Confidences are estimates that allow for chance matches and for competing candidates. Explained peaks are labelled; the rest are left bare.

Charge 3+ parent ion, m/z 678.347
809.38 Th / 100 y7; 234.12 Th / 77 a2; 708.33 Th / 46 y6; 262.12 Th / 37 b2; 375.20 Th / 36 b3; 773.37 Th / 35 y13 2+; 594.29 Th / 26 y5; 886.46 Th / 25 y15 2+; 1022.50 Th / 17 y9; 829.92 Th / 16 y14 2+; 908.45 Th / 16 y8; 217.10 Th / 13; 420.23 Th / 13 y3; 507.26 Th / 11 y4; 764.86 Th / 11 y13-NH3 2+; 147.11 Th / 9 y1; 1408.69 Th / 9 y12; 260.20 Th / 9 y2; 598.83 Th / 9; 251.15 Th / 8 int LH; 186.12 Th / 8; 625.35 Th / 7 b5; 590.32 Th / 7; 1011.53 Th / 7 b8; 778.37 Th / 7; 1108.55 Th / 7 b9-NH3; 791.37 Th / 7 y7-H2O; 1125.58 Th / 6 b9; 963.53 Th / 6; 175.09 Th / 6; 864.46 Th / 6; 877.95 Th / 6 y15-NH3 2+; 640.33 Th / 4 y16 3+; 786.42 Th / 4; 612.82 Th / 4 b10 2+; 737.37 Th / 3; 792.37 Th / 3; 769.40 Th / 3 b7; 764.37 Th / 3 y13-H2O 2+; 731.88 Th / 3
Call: NFLLHGSK[GG]NVTNSSC[Carbamidomethyl]LK, very strong, 99%
PTMs: a diglycine remnant of ubiquitin on K8 and carbamidomethylation on C15
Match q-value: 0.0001
Observed mass: 2032.019 Da
Residues whose order the peaks leave open: G6-S7

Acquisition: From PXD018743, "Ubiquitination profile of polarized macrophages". This one is from Mus musculus. Experimental condition: material: macrophages; treatment: vehicle (PBS); extract: K-ε-GG ubiquitin remnant peptide enrichment. The proteins underwent trypsin digestion. Fragmentation: HCD; instrument: Q Exactive.